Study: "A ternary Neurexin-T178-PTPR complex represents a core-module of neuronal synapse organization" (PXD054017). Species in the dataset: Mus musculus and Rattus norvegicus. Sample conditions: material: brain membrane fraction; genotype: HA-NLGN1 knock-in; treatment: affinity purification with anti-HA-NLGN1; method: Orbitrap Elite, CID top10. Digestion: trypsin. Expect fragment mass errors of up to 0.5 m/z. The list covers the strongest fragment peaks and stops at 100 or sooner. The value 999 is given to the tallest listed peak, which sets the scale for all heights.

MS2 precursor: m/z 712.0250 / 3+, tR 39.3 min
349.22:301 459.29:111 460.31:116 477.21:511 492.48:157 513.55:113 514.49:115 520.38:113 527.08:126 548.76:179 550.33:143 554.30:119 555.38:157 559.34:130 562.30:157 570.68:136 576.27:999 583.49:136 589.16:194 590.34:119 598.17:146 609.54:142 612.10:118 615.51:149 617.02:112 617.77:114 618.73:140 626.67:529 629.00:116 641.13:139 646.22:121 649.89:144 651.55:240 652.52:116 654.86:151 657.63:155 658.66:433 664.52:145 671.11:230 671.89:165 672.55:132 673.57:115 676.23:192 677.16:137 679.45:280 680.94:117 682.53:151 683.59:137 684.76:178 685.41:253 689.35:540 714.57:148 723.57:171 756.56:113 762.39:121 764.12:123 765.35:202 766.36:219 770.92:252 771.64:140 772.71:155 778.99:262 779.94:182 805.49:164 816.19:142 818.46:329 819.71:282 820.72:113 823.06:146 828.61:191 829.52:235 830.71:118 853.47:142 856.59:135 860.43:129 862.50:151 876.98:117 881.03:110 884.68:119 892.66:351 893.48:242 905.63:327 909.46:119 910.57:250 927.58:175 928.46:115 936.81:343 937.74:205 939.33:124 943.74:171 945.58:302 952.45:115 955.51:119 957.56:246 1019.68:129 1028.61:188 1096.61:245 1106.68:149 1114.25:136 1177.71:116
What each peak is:
349.22,y3
477.21,y4
576.27,y5
615.51,b11++
658.66,b12++
689.35,y6
723.57,b13++
818.46,y7
829.52,b15++
881.03,y16++
905.63,y8
936.81,b17++
957.56,b8
1019.68,y9
1028.61,b9
1106.68,y10
1177.71,y11
Peptide call: TEE[+14.0157]LNKEVASNSELVQSSR (45%) or TE[+14.0157]ELNKEVASNSELVQSSR (30%) or TEELNKE[+14.0157]VASNSELVQSSR (5%)
Protein: Keratin, type I cytoskeletal 16 (KRT16, P08779)
Taxon: Homo sapiens
Precursor neutral mass: 2133.053 Da